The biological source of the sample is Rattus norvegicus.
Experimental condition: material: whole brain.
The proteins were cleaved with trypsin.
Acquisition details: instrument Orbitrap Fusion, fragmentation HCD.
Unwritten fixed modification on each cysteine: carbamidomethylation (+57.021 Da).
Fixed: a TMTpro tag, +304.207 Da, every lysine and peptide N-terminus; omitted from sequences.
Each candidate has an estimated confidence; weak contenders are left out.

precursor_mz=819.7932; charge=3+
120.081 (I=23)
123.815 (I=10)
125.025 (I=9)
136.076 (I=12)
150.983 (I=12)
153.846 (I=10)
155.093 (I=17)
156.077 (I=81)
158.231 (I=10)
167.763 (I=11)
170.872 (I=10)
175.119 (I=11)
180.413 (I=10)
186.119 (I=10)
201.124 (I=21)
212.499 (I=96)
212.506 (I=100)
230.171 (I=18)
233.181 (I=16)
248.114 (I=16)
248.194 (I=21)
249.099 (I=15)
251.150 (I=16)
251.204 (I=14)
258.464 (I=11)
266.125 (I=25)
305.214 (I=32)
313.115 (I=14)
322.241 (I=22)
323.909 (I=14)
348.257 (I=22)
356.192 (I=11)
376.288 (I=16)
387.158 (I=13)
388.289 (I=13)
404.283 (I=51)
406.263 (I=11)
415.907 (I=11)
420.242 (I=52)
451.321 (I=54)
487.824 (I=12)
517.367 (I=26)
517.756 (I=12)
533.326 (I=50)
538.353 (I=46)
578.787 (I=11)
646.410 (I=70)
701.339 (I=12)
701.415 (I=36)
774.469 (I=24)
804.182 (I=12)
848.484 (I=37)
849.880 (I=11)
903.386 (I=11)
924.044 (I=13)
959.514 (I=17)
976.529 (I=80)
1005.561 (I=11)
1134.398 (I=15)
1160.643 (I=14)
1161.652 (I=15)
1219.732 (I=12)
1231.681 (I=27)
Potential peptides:
1) DLIQSDIAALHQFYSK, secure
PTMs: only the fixed ones | Elemental formula: C100[13C]14H179N23[15N]4O32 | Precursor error: +0.7 ppm | Intensity explained: 38% | From protein: N-lysine methyltransferase SMYD2 (Smyd2, Q7M6Z3) | Taxon: Rattus norvegicus
Ions assigned: 976.53 [b6], 646.41 [b3], 451.32 [y1], 420.24 [b1], 533.33 [b2], 538.35 [y2], 848.48 [y4], 701.42 [y3], 305.21 [whole tag], 1231.68 [b9], 774.47 [b4], 120.08 [immonium F], 1161.65 [b8 isotope], 1160.64 [b8], 136.08 [immonium Y]